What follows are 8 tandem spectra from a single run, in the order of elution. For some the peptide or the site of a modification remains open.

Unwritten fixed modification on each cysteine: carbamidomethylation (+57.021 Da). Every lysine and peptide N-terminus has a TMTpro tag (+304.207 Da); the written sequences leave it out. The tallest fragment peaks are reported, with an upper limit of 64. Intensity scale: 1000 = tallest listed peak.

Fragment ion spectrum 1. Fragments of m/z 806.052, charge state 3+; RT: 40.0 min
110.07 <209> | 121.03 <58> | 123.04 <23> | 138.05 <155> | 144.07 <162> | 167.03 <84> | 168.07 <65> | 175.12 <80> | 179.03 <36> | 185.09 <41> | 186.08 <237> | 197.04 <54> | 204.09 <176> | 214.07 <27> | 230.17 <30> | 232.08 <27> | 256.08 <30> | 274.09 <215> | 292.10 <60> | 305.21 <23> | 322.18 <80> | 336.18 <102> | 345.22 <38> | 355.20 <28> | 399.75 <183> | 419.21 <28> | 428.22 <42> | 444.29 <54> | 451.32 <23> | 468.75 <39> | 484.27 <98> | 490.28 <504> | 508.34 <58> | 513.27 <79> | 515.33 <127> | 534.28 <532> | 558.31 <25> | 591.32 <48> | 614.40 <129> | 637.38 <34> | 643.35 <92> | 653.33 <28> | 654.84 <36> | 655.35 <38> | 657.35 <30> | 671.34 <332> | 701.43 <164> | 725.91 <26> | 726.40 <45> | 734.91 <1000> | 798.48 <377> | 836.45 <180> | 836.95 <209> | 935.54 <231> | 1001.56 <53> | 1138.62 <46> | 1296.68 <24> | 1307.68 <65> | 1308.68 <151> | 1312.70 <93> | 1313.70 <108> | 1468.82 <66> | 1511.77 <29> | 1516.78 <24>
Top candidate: GGDHPS[+947.3230]VAVGIR
Reliability: 0.90
Marked peaks:
110.07 <209> immonium H | 121.03 <58> ? | 123.04 <23> ? | 138.05 <155> oxonium HexNAc fragment | 144.07 <162> oxonium HexNAc fragment | 167.03 <84> ? | 168.07 <65> oxonium HexNAc-2H2O | 175.12 <80> y1 | 179.03 <36> ? | 185.09 <41> internal PS | 186.08 <237> oxonium HexNAc-H2O | 197.04 <54> ? | 204.09 <176> oxonium HexNAc | 214.07 <27> ? | 230.17 <30> ? | 232.08 <27> ? | 256.08 <30> ? | 274.09 <215> oxonium NeuAc-H2O | 292.10 <60> oxonium NeuAc | 305.21 <23> tag ion | 322.18 <80> ? | 336.18 <102> b4^2 | 345.22 <38> y3 | 355.20 <28> internal PSVA | 399.75 <183> y8^2 | 419.21 <28> b6-H2O^2 | 428.22 <42> b6^2 | 444.29 <54> y4 | 451.32 <23> ? | 468.75 <39> b7-H2O^2 | 484.27 <98> ? | 490.28 <504> Y0^3 | 508.34 <58> ? | 513.27 <79> b8^2 | 515.33 <127> y5 | 534.28 <532> b3 | 558.31 <25> ? | 591.32 <48> b10^2 | 614.40 <129> y6 | 637.38 <34> ? | 643.35 <92> a4 | 653.33 <28> b4-H2O | 654.84 <36> ? | 655.35 <38> ? | 657.35 <30> ? | 671.34 <332> b4 | 701.43 <164> y7 | 725.91 <26> ? | 726.40 <45> ? | 734.91 <1000> Y0^2 | 798.48 <377> y8 | 836.45 <180> Y1^2 | 836.95 <209> Y1^2+i | 935.54 <231> y9 | 1001.56 <53> ? | 1138.62 <46> ? | 1296.68 <24> ? | 1307.68 <65> ? | 1308.68 <151> ? | 1312.70 <93> ? | 1313.70 <108> ? | 1468.82 <66> Y0 | 1511.77 <29> ? | 1516.78 <24> ?

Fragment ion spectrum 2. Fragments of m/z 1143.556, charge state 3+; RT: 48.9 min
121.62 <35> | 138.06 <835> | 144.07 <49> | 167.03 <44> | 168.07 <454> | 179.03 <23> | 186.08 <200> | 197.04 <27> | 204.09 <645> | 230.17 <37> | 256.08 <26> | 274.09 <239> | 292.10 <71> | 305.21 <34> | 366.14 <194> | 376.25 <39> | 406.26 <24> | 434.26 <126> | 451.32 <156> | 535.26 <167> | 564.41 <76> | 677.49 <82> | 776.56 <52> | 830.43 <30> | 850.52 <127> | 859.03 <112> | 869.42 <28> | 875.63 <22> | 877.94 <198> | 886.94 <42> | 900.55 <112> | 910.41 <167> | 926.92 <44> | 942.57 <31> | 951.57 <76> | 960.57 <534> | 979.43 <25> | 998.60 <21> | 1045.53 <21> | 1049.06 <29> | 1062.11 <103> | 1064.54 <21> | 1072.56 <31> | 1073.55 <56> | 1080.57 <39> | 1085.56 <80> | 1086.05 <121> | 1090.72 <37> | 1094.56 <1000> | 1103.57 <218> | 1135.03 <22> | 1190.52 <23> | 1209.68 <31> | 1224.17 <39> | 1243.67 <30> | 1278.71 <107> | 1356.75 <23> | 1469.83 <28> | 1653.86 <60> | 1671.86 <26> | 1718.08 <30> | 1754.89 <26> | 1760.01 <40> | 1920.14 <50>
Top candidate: AN[+1710.5977]HSGAVVLLK with an M+1 precursor
Reliability: 0.90
Marked peaks:
121.62 <35> ? | 138.06 <835> oxonium HexNAc fragment | 144.07 <49> oxonium HexNAc fragment | 167.03 <44> ? | 168.07 <454> oxonium HexNAc-2H2O | 179.03 <23> ? | 186.08 <200> oxonium HexNAc-H2O | 197.04 <27> ? | 204.09 <645> oxonium HexNAc | 230.17 <37> ? | 256.08 <26> ? | 274.09 <239> oxonium NeuAc-H2O | 292.10 <71> oxonium NeuAc | 305.21 <34> tag ion | 366.14 <194> oxonium HexHexNAc | 376.25 <39> b1 | 406.26 <24> ? | 434.26 <126> ? | 451.32 <156> y1 | 535.26 <167> ? | 564.41 <76> y2 | 677.49 <82> y3 | 776.56 <52> y4 | 830.43 <30> ? | 850.52 <127> ? | 859.03 <112> Y0^2 | 869.42 <28> ? | 875.63 <22> y5 | 877.94 <198> ? | 886.94 <42> ? | 900.55 <112> ? | 910.41 <167> ? | 926.92 <44> ? | 942.57 <31> ? | 951.57 <76> ? | 960.57 <534> Y1^2 | 979.43 <25> ? | 998.60 <21> ? | 1045.53 <21> ? | 1049.06 <29> ? | 1062.11 <103> Y2^2 | 1064.54 <21> ? | 1072.56 <31> ? | 1073.55 <56> ? | 1080.57 <39> ? | 1085.56 <80> ? | 1086.05 <121> ? | 1090.72 <37> y8 | 1094.56 <1000> ? | 1103.57 <218> ? | 1135.03 <22> ? | 1190.52 <23> ? | 1209.68 <31> ? | 1224.17 <39> Y4^2 | 1243.67 <30> ? | 1278.71 <107> ? | 1356.75 <23> ? | 1469.83 <28> ? | 1653.86 <60> ? | 1671.86 <26> ? | 1718.08 <30> ? | 1754.89 <26> ? | 1760.01 <40> ? | 1920.14 <50> Y1

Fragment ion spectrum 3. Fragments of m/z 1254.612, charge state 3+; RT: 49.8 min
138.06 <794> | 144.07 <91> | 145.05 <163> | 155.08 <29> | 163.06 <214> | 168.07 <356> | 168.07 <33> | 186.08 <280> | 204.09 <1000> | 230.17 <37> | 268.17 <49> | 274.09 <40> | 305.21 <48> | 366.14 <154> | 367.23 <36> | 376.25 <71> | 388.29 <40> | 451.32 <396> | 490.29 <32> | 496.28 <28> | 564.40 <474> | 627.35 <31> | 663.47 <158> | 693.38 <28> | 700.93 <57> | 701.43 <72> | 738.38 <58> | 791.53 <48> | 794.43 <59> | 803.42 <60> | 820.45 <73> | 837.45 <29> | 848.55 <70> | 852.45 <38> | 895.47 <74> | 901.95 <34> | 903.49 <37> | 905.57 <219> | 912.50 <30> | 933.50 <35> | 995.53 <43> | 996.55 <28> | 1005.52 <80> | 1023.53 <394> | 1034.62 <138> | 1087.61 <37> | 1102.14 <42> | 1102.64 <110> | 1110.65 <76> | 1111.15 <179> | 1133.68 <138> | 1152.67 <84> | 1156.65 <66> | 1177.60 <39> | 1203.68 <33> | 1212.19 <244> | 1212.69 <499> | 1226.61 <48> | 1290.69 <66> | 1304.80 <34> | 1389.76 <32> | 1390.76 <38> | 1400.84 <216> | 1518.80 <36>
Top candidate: AN[+1540.5285]TTQPGIVEGGQVLK with an M+1 precursor
Reliability: 0.90
Marked peaks:
138.06 <794> oxonium HexNAc fragment | 144.07 <91> oxonium HexNAc fragment | 145.05 <163> ? | 155.08 <29> internal PG | 163.06 <214> ? | 168.07 <356> oxonium HexNAc-2H2O | 168.07 <33> ? | 186.08 <280> oxonium HexNAc-H2O | 204.09 <1000> oxonium HexNAc | 230.17 <37> ? | 268.17 <49> internal PGI | 274.09 <40> ? | 305.21 <48> tag ion | 366.14 <154> oxonium HexHexNAc | 367.23 <36> internal PGIV | 376.25 <71> b1 | 388.29 <40> ? | 451.32 <396> y1 | 490.29 <32> b2 | 496.28 <28> internal PGIVE | 564.40 <474> y2 | 627.35 <31> ? | 663.47 <158> y3 | 693.38 <28> ? | 700.93 <57> y11^2 | 701.43 <72> y11^2+i | 738.38 <58> ? | 791.53 <48> y4 | 794.43 <59> ? | 803.42 <60> b5-NH3 | 820.45 <73> b5 | 837.45 <29> ? | 848.55 <70> y5 | 852.45 <38> ? | 895.47 <74> ? | 901.95 <34> ? | 903.49 <37> ? | 905.57 <219> y6 | 912.50 <30> ? | 933.50 <35> ? | 995.53 <43> ? | 996.55 <28> ? | 1005.52 <80> ? | 1023.53 <394> ? | 1034.62 <138> y7 | 1087.61 <37> b8 | 1102.14 <42> ? | 1102.64 <110> ? | 1110.65 <76> Y0^2 | 1111.15 <179> Y0^2+i | 1133.68 <138> y8 | 1152.67 <84> ? | 1156.65 <66> ? | 1177.60 <39> ? | 1203.68 <33> ? | 1212.19 <244> Y1^2 | 1212.69 <499> Y1^2+i | 1226.61 <48> ? | 1290.69 <66> ? | 1304.80 <34> ? | 1389.76 <32> ? | 1390.76 <38> ? | 1400.84 <216> y11 | 1518.80 <36> ?

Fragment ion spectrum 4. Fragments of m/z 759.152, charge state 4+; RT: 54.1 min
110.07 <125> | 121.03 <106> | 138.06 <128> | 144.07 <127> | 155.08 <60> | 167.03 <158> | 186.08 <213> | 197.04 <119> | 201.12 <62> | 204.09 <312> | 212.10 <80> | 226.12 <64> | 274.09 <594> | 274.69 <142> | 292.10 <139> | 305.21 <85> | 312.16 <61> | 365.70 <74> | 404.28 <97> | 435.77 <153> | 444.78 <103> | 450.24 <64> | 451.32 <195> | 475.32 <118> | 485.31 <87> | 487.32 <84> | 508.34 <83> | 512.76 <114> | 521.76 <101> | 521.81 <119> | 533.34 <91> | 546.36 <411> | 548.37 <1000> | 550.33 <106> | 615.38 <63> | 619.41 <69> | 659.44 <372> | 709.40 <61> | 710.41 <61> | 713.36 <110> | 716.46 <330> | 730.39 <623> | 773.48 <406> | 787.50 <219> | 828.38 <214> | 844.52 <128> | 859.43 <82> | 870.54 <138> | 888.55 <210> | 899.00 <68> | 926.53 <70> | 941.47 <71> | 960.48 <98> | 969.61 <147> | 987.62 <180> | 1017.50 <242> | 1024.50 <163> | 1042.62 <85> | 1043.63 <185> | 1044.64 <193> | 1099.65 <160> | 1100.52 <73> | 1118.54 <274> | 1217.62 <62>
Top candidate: VAALQTVGPTAGPAPK and O-linked sugar of composition HexNAc1Hex1NeuAc2 (+947.323 Da), position not fixed by the fragments
Reliability: 0.90
Marked peaks:
110.07 <125> ? | 121.03 <106> ? | 138.06 <128> oxonium HexNAc fragment | 144.07 <127> oxonium HexNAc fragment | 155.08 <60> internal GP | 167.03 <158> ? | 186.08 <213> oxonium HexNAc-H2O | 197.04 <119> ? | 201.12 <62> internal TV | 204.09 <312> oxonium HexNAc | 212.10 <80> ? | 226.12 <64> internal AGP | 274.09 <594> oxonium NeuAc-H2O | 274.69 <142> y2^2 | 292.10 <139> oxonium NeuAc | 305.21 <85> tag ion | 312.16 <61> ? | 365.70 <74> ? | 404.28 <97> b1 | 435.77 <153> ? | 444.78 <103> ? | 450.24 <64> ? | 451.32 <195> y1 | 475.32 <118> b2 | 485.31 <87> ? | 487.32 <84> ? | 508.34 <83> ? | 512.76 <114> ? | 521.76 <101> ? | 521.81 <119> y8^2 | 533.34 <91> ? | 546.36 <411> b3 | 548.37 <1000> y2 | 550.33 <106> y9^2 | 615.38 <63> ? | 619.41 <69> y3 | 659.44 <372> b4 | 709.40 <61> ? | 710.41 <61> ? | 713.36 <110> ? | 716.46 <330> y4 | 730.39 <623> ? | 773.48 <406> y5 | 787.50 <219> b5 | 828.38 <214> ? | 844.52 <128> y6 | 859.43 <82> ? | 870.54 <138> b6-H2O | 888.55 <210> b6 | 899.00 <68> ? | 926.53 <70> ? | 941.47 <71> ? | 960.48 <98> ? | 969.61 <147> b7-H2O | 987.62 <180> b7 | 1017.50 <242> ? | 1024.50 <163> ? | 1042.62 <85> y8 | 1043.63 <185> Y0^2 | 1044.64 <193> b8 | 1099.65 <160> y9 | 1100.52 <73> ? | 1118.54 <274> ? | 1217.62 <62> ?

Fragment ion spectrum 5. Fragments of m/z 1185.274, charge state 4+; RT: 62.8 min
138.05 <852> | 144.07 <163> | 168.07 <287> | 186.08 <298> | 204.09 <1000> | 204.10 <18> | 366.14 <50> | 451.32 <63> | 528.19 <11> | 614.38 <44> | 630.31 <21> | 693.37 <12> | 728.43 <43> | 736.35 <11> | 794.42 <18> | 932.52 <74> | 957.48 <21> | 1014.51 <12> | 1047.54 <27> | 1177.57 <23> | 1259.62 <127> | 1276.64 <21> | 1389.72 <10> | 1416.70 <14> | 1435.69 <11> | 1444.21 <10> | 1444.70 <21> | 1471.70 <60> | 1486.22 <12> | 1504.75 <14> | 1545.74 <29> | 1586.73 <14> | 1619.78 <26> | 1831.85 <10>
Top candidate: NATYGYVLDDPDPDDGFNYK plus an N-glycan near 1851 Da; its composition is open
Reliability: 0.90
Marked peaks:
138.05 <852> oxonium HexNAc fragment | 144.07 <163> oxonium HexNAc fragment | 168.07 <287> oxonium HexNAc-2H2O | 186.08 <298> oxonium HexNAc-H2O | 204.09 <1000> oxonium HexNAc | 204.10 <18> ? | 366.14 <50> oxonium HexHexNAc | 451.32 <63> y1 | 528.19 <11> oxonium Hex2HexNAc | 614.38 <44> y2 | 630.31 <21> y8^2 | 693.37 <12> ? | 728.43 <43> y3 | 736.35 <11> y10^2 | 794.42 <18> ? | 932.52 <74> y5 | 957.48 <21> ? | 1014.51 <12> ? | 1047.54 <27> y6 | 1177.57 <23> ? | 1259.62 <127> y8 | 1276.64 <21> ? | 1389.72 <10> ? | 1416.70 <14> b10 | 1435.69 <11> ? | 1444.21 <10> Y0^2 | 1444.70 <21> Y0^2+i | 1471.70 <60> y10 | 1486.22 <12> ? | 1504.75 <14> ? | 1545.74 <29> Y1^2 | 1586.73 <14> y11 | 1619.78 <26> ? | 1831.85 <10> ?

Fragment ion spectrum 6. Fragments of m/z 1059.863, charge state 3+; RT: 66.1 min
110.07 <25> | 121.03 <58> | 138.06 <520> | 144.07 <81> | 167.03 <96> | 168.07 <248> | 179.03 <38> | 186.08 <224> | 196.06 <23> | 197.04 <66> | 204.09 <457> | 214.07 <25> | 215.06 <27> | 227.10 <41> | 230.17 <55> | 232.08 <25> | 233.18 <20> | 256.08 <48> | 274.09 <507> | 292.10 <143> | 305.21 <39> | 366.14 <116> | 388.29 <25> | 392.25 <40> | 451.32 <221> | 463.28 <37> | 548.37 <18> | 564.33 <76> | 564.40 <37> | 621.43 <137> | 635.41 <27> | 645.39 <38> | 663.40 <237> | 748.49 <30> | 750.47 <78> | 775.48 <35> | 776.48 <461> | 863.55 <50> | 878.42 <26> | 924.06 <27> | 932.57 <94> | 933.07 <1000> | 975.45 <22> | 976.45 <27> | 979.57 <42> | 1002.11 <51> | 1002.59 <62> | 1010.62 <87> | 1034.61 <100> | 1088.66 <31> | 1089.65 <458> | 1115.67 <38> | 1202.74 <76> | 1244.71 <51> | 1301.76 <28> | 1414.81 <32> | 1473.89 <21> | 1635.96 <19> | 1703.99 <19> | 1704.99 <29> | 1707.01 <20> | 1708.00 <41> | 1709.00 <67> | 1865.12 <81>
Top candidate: SATVIPEIEGIK with O-linked sugar of composition HexNAc2Hex2NeuAc2 (+1312.455 Da) (unlocalised)
Reliability: 0.90
Marked peaks:
110.07 <25> ? | 121.03 <58> ? | 138.06 <520> oxonium HexNAc fragment | 144.07 <81> oxonium HexNAc fragment | 167.03 <96> ? | 168.07 <248> oxonium HexNAc-2H2O | 179.03 <38> ? | 186.08 <224> oxonium HexNAc-H2O | 196.06 <23> ? | 197.04 <66> ? | 204.09 <457> oxonium HexNAc | 214.07 <25> ? | 215.06 <27> ? | 227.10 <41> internal PE | 230.17 <55> ? | 232.08 <25> ? | 233.18 <20> ? | 256.08 <48> ? | 274.09 <507> oxonium NeuAc-H2O | 292.10 <143> oxonium NeuAc | 305.21 <39> tag ion | 366.14 <116> oxonium HexHexNAc | 388.29 <25> ? | 392.25 <40> b1 | 451.32 <221> y1 | 463.28 <37> b2 | 548.37 <18> ? | 564.33 <76> b3 | 564.40 <37> y2 | 621.43 <137> y3 | 635.41 <27> a4 | 645.39 <38> b4-H2O | 663.40 <237> b4 | 748.49 <30> a5 | 750.47 <78> y4 | 775.48 <35> ? | 776.48 <461> b5 | 863.55 <50> y5 | 878.42 <26> ? | 924.06 <27> ? | 932.57 <94> ? | 933.07 <1000> Y0^2 | 975.45 <22> ? | 976.45 <27> ? | 979.57 <42> ? | 1002.11 <51> ? | 1002.59 <62> b7 | 1010.62 <87> ? | 1034.61 <100> Y1^2 | 1088.66 <31> ? | 1089.65 <458> y7 | 1115.67 <38> b8 | 1202.74 <76> y8 | 1244.71 <51> b9 | 1301.76 <28> ? | 1414.81 <32> b11 | 1473.89 <21> y11 | 1635.96 <19> ? | 1703.99 <19> ? | 1704.99 <29> ? | 1707.01 <20> ? | 1708.00 <41> ? | 1709.00 <67> ? | 1865.12 <81> Y0

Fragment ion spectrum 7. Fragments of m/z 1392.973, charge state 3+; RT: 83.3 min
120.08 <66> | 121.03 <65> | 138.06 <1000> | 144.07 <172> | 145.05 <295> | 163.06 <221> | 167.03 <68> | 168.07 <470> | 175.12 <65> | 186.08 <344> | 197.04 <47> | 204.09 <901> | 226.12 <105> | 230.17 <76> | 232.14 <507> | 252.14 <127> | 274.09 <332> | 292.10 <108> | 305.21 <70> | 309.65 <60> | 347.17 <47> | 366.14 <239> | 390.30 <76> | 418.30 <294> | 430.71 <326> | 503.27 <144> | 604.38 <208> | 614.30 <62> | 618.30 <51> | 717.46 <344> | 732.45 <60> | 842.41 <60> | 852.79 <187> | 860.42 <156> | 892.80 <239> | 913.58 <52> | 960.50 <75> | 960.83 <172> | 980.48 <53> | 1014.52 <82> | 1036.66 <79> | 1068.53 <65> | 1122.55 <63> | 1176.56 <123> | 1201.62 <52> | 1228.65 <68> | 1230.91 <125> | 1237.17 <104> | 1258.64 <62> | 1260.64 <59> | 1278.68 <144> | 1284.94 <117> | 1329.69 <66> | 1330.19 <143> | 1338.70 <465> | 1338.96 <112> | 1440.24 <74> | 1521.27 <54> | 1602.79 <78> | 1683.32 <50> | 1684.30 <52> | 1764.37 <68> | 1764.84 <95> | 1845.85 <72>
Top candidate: LWLPVNLTWADLEDRDGR with an N-glycan of about 1703 Da, composition not settled, taking the precursor as the M+1 isotope peak
Reliability: 0.90
Marked peaks:
120.08 <66> ? | 121.03 <65> ? | 138.06 <1000> oxonium HexNAc fragment | 144.07 <172> oxonium HexNAc fragment | 145.05 <295> ? | 163.06 <221> ? | 167.03 <68> ? | 168.07 <470> oxonium HexNAc-2H2O | 175.12 <65> y1 | 186.08 <344> oxonium HexNAc-H2O | 197.04 <47> ? | 204.09 <901> oxonium HexNAc | 226.12 <105> ? | 230.17 <76> ? | 232.14 <507> y2 | 252.14 <127> y4^2 | 274.09 <332> ? | 292.10 <108> ? | 305.21 <70> tag ion | 309.65 <60> y5^2 | 347.17 <47> y3 | 366.14 <239> oxonium HexHexNAc | 390.30 <76> a1 | 418.30 <294> b1 | 430.71 <326> y7^2 | 503.27 <144> y4 | 604.38 <208> b2 | 614.30 <62> ? | 618.30 <51> y5 | 717.46 <344> b3 | 732.45 <60> ? | 842.41 <60> y7-H2O | 852.79 <187> ? | 860.42 <156> y7 | 892.80 <239> Y1^3 | 913.58 <52> b5 | 960.50 <75> Y2^3 | 960.83 <172> Y2^3+i | 980.48 <53> ? | 1014.52 <82> Y3^3 | 1036.66 <79> ? | 1068.53 <65> Y4^3 | 1122.55 <63> Y5^3 | 1176.56 <123> ? | 1201.62 <52> ? | 1228.65 <68> ? | 1230.91 <125> ? | 1237.17 <104> Y0^2 | 1258.64 <62> ? | 1260.64 <59> ? | 1278.68 <144> ? | 1284.94 <117> ? | 1329.69 <66> ? | 1330.19 <143> ? | 1338.70 <465> Y1^2 | 1338.96 <112> ? | 1440.24 <74> Y2^2 | 1521.27 <54> Y3^2 | 1602.79 <78> ? | 1683.32 <50> Y5^2 | 1684.30 <52> ? | 1764.37 <68> ? | 1764.84 <95> ? | 1845.85 <72> ?

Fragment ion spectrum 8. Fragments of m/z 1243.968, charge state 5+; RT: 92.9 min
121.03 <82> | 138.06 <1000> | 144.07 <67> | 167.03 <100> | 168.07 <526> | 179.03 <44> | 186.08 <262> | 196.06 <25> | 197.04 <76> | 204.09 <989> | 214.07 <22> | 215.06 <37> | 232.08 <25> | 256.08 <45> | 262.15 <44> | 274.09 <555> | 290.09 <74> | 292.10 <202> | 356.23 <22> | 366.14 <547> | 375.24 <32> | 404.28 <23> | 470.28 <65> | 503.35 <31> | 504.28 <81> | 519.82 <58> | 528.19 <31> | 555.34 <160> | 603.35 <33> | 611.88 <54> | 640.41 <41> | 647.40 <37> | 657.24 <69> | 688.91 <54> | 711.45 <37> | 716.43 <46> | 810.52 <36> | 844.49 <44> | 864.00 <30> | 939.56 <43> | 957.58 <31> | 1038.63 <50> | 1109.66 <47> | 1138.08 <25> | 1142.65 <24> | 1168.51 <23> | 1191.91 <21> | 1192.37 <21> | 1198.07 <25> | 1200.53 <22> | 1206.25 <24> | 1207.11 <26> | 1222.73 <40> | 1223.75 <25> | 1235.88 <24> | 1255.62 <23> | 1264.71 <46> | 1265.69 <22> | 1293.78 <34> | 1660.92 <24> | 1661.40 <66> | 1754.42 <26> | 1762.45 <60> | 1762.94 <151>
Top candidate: unknown

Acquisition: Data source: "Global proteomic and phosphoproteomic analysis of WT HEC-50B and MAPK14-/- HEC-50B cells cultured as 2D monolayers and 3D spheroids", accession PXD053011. The sample material stems from Homo sapiens. Recorded for this sample: strain: HEC-50B; material: cells; time: 12 days culture; extract: phosphopeptides (Fe-NTA enrichment); mixed conditions: wild type and MAPK14 knockout, 2D monolayer and 3D spheroid; fraction: 2. Digestion enzyme: trypsin. The instrument in this experiment was Orbitrap Exploris 480; ions were fragmented by HCD.